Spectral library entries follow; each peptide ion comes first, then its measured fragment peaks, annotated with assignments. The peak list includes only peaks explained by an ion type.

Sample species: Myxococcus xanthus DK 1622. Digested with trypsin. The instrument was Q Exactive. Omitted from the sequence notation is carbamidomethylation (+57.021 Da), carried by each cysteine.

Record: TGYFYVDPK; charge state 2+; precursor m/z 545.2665
84.081 13 imm(K-NH3)
101.108 3 imm(K)
120.081 17 imm(F)
129.102 21 y1-H2O
130.086 5 y1-NH3
131.081 10 a2
136.076 100 imm(Y)
141.066 4 b2-H2O
147.113 14 y1
159.077 16 b2
193.097 4 internal GY-CO
221.092 2 internal GY
226.155 11 y2-H2O
244.165 88 y2
283.144 15 internal YF-CO
304.128 2 b3-H2O
311.139 10 internal YF
322.140 13 b3
359.192 6 y3
368.160 2 internal GYF
378.167 4 internal YVD
458.264 3 y4
525.237 4 internal FYVD
621.325 11 y5
768.393 12 y6
931.453 4 y7
988.473 2 y8
Match confidence: high, 99%